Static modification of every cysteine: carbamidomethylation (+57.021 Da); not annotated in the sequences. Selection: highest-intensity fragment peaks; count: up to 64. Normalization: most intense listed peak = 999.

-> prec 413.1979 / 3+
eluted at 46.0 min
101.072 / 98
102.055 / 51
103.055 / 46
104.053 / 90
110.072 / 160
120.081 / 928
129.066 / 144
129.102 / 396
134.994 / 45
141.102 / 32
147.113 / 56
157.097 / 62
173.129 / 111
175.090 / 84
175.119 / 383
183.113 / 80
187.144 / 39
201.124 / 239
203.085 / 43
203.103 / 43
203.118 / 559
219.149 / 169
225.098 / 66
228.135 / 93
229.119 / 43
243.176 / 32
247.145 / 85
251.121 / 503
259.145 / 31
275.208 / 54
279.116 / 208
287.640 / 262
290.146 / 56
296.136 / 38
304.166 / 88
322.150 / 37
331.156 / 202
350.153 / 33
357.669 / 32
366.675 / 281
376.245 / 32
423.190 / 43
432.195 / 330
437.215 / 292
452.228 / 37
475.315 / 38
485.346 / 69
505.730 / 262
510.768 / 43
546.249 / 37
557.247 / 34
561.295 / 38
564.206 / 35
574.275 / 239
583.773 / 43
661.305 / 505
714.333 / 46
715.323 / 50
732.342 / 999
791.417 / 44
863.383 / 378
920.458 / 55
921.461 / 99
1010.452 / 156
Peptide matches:
- AGVFMASHFDR, probability 99%
Modifications: none | Calculated monoisotopic mass: 1236.5710 Da | Intensity explained: 80% | Taxon: Homo sapiens | Neutral mass: 1236.572 Da
Ion assignments: a2 at 101.072 | immonium M at 104.053 | immonium H at 110.072 | immonium F at 120.081 | b2 at 129.066 | int. GV-CO at 129.102 | int. GV at 157.097 | int. MA-CO at 175.090 | y1 at 175.119 | int. MA at 203.085 | int. VF-CO at 219.149 | int. SH at 225.098 | b3 at 228.135 | int. VF at 247.145 | int. FM-CO at 251.121 | int. FM at 279.116 | y4^2+ at 287.640 | y2 at 290.146 | int. ASH at 296.136 | int. GVF at 304.166 | y5-H2O^2+ at 322.150 | y5^2+ at 331.156 | int. FMA at 350.153 | y6-H2O^2+ at 357.669 | y6^2+ at 366.675 | y7-H2O^2+ at 423.190 | y7^2+ at 432.195 | y3 at 437.215 | y8^2+ at 505.730 | y4-NH3 at 557.247 | y4 at 574.275 | y10^2+ at 583.773 | y5 at 661.305 | y6-H2O at 714.333 | y6-NH3 at 715.323 | y6 at 732.342 | y7 at 863.383 | y8 at 1010.452

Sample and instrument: Sample organism: Homo sapiens. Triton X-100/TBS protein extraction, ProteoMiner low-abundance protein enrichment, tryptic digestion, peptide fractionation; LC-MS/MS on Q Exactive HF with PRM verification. Experimental condition: material: bladder tissue; method: LC-MS/MS, Q Exactive HF. The experiment used HCD for fragmentation.